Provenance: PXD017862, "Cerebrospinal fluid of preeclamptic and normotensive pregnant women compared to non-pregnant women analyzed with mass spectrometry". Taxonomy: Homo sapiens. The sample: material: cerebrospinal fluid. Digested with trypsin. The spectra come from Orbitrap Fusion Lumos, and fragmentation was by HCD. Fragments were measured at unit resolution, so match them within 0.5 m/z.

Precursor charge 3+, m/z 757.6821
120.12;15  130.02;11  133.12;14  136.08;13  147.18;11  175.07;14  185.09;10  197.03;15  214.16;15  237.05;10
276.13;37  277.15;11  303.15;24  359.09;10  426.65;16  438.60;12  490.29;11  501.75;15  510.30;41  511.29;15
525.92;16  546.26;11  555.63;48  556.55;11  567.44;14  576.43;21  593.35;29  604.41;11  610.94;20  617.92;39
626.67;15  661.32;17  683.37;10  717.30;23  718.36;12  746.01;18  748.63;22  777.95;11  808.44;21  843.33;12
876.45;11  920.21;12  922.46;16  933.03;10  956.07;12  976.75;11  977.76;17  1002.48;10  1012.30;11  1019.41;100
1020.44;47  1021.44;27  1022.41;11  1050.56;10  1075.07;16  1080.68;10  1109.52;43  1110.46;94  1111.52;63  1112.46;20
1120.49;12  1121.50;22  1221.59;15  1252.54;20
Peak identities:
175.07,y1
303.15,y2
546.26,y4
661.32,y5
808.44,y6
922.46,y7
1019.41,y8
510.30,y8(2+)
1120.49,y9
1221.59,y10
214.16,b2
593.35,b6
876.45,b8
490.29,b9(2+)
1050.56,b10
525.92,b10(2+)
1252.54,b12
1002.48,y8-NH3
197.03,b2-NH3
567.44,b11-H2O(2+)
617.92,b12-H2O(2+)
120.12,imm(F)
1020.44,y8 13C
Interpretation: GRPGPQPWCATTPNFDQDQR (99%)
Mods: none
Monoisotopic mass: 2270.0287 Da
Precursor mass error: -1.9 ppm
From protein: Coagulation factor XII (F12, P00748)
Residues: 65-84
Taxon: Homo sapiens
Measured neutral mass: 2270.024 Da